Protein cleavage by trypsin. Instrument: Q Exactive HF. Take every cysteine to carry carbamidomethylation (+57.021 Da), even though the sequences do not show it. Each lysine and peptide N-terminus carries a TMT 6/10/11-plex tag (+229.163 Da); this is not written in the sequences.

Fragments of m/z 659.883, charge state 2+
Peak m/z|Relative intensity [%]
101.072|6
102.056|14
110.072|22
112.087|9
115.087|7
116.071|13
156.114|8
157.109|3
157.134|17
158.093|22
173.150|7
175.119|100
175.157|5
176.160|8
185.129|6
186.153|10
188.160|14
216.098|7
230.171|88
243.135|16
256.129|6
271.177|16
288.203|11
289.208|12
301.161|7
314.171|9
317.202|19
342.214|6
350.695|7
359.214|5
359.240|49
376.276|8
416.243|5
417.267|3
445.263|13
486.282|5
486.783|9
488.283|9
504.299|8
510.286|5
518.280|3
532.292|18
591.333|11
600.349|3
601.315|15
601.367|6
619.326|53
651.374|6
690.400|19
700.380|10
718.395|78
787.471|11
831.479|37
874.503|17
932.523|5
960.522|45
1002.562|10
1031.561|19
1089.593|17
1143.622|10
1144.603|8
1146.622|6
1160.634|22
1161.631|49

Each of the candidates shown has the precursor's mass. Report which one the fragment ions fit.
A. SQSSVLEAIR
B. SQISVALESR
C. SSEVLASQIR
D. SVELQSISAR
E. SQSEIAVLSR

Answer A: SQSSVLEAIR. b and y ions matched to peaks: 16 for A, 5 for B, 5 for C, 3 for D and 7 for E.

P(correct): 0.99
Peak labels: 175.119 -> y1 +R, 288.203 -> y2 +I, 359.240 -> y3 +A, 488.283 -> y4 +E, 601.367 -> y5 +L, 787.471 -> y7 +SV, 874.503 -> y8 +S, 1002.562 -> y9 +Q, 317.202 -> b1 +S, 445.263 -> b2 +Q, 532.292 -> b3 +S, 619.326 -> b4 +S, 718.395 -> b5 +V, 831.479 -> b6 +L, 960.522 -> b7 +E, 1031.561 -> b8 +A, 157.109 -> y1-H2O, 158.093 -> y1-NH3, 271.177 -> y2-NH3, 342.214 -> y3-NH3, 601.315 -> b4-H2O, 700.380 -> b5-H2O, 289.208 -> a1, 417.267 -> a2, 504.299 -> a3, 591.333 -> a4, 690.400 -> a5, 932.523 -> a7, 651.374 -> parent-NH3 2+, 157.134 -> internal AI-CO, 185.129 -> internal AI, 216.098 -> internal QS, 243.135 -> internal LE, 314.171 -> internal LEA, 101.072 -> immonium Q, 102.056 -> immonium E, 112.087 -> immonium R-NH3, 230.171 -> intact tag